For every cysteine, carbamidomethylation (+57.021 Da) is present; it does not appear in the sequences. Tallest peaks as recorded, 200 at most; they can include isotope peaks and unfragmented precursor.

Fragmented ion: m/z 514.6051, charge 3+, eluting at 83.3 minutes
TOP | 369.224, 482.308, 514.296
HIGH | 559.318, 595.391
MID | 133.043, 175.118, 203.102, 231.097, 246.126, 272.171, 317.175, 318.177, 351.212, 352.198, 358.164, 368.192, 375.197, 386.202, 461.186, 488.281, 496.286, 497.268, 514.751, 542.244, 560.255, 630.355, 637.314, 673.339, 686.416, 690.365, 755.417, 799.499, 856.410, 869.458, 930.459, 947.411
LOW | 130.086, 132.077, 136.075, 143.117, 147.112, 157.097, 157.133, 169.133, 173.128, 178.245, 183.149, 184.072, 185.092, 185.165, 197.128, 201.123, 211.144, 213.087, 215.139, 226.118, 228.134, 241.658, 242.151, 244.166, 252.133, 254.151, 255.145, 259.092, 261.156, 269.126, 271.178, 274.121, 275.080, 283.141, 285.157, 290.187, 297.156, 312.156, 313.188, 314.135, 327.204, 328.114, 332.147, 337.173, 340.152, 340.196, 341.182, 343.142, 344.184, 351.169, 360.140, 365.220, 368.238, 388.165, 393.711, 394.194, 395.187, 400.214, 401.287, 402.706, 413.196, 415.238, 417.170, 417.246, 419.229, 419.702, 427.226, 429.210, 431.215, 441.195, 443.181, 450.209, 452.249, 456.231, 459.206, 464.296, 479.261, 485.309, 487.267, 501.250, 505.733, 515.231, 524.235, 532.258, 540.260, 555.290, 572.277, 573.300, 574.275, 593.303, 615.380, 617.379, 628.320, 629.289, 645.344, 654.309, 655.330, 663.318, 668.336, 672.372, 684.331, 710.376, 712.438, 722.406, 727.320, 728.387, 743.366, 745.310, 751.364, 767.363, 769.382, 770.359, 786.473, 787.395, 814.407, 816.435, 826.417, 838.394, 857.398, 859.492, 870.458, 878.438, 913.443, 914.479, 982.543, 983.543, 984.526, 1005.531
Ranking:
1) TTEEVLNCILPPR, very strong
Modified residues: only the fixed ones
Molecular formula: C66H112N18O22S
Calculated mass: 1540.7919 Da
Precursor mass error: +1.0 ppm
Intensity explained: 47%
Bond coverage: 11 of 12
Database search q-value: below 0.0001
From protein: Uncharacterized protein (g.15284, A0A1B6EJI5)
Fragment annotation: imm(C(cam)) = 133.043, y1 = 175.118, int. LP-CO = 183.149, b2-H2O = 185.092, b2 = 203.102, int. LP = 211.144, int. TE-H2O = 213.087, int. LN = 228.134, int. TE = 231.097, y4++ = 241.658, int. CI-CO = 246.126, y2-NH3 = 255.145, int. EE = 259.092, y2 = 272.171, int. CI = 274.121, int. NC = 275.080, b3-H2O = 314.135, int. VLN = 327.204, b3 = 332.147, y3-H2O = 351.212, y3-NH3 = 352.198, int. TEE = 360.140, y3 = 369.224, int. LNC = 388.165, int. TEEV = 459.206, b4 = 461.186, y4-H2O = 464.296, y4 = 482.308, int. LNCI = 501.250, a5 = 532.258, b5-H2O = 542.244, b5 = 560.255, y5 = 595.391, a6 = 645.344, b6-H2O = 655.330, b6 = 673.339, y6 = 755.417, b7-NH3 = 770.359, y7 = 869.458, y7 isotope = 870.458, b8 = 947.411, y8 = 982.543, y8 isotope = 983.543
Likely also present: LAQSTINWAAIAER (3+), giving b3 = 313.188, y3 = 375.197, y4 = 488.281, y5 = 559.318, y6 = 630.355, b7 = 728.387, y7 = 816.435

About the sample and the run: Proteins were cut into peptides with trypsin. The mass spectrometer was Orbitrap Fusion Lumos.